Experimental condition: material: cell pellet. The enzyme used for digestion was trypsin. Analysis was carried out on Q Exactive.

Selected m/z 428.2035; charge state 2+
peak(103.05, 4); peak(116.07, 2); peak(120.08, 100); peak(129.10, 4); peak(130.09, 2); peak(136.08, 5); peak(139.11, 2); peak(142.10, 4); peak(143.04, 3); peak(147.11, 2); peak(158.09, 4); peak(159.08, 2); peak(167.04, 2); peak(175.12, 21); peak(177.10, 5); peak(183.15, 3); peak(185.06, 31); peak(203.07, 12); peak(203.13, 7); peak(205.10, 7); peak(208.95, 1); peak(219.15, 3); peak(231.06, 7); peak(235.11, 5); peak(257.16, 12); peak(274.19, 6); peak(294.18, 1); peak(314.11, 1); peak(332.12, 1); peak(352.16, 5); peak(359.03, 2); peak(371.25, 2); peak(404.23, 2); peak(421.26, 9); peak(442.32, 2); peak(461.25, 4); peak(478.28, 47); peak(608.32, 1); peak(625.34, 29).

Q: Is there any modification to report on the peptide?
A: No, there is none to report.

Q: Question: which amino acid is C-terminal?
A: Arginine [R].

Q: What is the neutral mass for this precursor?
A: Take the m/z, subtract 1.00728, multiply what remains by 2, and you get 854.392 Da.

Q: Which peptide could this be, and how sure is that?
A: {"DDFGFVR": "99%"}

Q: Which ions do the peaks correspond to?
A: [(120.08, "F immonium"), (158.09, "y1-NH3"), (175.12, "y1"), (177.10, "internal-FG-CO"), (203.07, "a2"), (205.10, "internal-FG"), (231.06, "b2"), (257.16, "y2-NH3"), (274.19, "y2"), (352.16, "internal-FGF"), (404.23, "y3-NH3"), (421.26, "y3"), (461.25, "y4-NH3"), (478.28, "y4"), (608.32, "y5-NH3"), (625.34, "y5")]

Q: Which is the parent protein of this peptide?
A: DUF4015 domain-containing protein (HMPREF9195_00373, A0AA87NNQ7, Treponema medium), residues 378 to 384.